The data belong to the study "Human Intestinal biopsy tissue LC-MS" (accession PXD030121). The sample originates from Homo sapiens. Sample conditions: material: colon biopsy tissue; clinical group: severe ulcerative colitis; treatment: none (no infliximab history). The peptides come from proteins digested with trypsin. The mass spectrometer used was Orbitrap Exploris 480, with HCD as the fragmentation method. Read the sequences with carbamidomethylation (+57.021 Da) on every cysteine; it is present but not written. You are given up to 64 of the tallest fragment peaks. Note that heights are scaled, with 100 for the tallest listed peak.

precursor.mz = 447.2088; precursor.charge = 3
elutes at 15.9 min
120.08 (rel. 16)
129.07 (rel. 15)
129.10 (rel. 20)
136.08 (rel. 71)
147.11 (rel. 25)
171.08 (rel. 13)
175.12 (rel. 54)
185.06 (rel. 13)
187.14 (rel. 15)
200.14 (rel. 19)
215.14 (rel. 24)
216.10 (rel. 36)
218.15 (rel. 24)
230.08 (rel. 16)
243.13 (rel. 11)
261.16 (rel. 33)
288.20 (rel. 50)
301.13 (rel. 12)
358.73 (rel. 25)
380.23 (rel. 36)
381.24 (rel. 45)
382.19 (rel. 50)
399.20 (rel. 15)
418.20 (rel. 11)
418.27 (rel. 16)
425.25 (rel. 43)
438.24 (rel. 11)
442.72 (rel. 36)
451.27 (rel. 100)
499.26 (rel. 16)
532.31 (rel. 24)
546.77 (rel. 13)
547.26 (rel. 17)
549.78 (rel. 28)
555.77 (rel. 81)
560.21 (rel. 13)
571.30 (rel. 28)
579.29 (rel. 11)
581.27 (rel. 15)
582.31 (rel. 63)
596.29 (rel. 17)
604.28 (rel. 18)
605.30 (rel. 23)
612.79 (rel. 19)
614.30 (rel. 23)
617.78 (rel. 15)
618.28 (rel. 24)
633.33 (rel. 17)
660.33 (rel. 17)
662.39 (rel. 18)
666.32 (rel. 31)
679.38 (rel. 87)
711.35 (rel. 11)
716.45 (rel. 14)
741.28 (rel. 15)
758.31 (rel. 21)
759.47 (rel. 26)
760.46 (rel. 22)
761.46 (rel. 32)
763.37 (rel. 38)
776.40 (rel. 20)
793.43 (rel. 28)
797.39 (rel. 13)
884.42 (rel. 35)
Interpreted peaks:
| m/z | ion |
|---|---|
| 136.08 | immonium Y |
| 175.12 | y(1) |
| 230.08 | b(2) |
| 288.20 | y(2) |
| 451.27 | y(3) |
| 546.77 | y(8)-H2O^2 |
| 547.26 | y(8)-NH3^2 |
| 555.77 | y(8)^2 |
| 582.31 | y(4) |
| 604.28 | y(9)-NH3^2 |
| 612.79 | y(9)^2 |
| 711.35 | y(5) |
| 741.28 | b(6)-NH3 |
| 758.31 | b(6) |
Proposed peptides:
1) DNNREEMYIR, 0.99
Theoretical neutral mass: 1338.5986 Da | Matched intensity: 31% | Bond coverage: 7 of 9 | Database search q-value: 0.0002 | Source protein: Dedicator of cytokinesis protein 2 (DOCK2, Q92608) | Protein positions: 1213-1222 | Neutral mass: 1338.605 Da | Stretches of unproven order: N3-E5